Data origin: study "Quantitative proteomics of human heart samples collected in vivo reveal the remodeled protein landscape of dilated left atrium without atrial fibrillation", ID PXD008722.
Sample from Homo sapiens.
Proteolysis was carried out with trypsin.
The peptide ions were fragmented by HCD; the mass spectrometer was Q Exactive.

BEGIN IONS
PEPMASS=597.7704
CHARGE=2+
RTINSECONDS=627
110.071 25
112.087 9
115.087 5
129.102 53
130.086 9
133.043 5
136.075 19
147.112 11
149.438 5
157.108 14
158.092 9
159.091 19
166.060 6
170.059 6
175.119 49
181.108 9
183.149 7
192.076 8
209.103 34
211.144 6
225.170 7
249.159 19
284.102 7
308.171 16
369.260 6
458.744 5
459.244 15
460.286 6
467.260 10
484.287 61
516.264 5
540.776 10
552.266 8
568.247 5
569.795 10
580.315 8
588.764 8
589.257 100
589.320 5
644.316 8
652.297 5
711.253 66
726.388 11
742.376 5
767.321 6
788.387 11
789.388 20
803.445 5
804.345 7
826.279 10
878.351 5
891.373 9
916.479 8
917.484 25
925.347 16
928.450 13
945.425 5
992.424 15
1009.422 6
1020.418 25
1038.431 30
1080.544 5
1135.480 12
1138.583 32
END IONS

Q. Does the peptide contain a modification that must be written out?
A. Yes - carbamidomethylation on C5 and carbamidomethylation on C6.

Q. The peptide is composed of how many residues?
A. Number of residues: 9.

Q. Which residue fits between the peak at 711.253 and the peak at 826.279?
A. The separation is 115.026, consistent with aspartate (D) at residue mass 115.027.

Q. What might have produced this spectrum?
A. RLVDC[+57.0215]C[+57.0215]SER
Chance of being right: 99%

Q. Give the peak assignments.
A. imm R-NH3 at 112.087 | imm C(cam) at 133.043 | y1-H2O at 157.108 | y1-NH3 at 158.092 | y1 at 175.119 | b3 at 369.260 | b4-NH3 at 467.260 | b4 at 484.287 | precursor-H2O²⁺ at 588.764 | precursor-NH3²⁺ at 589.257 | b5 at 644.316 | y5 at 711.253 | b6 at 804.345 | y6 at 826.279 | b7 at 891.373 | y7 at 925.347 | a8 at 992.424 | b8 at 1020.418 | y8 at 1038.431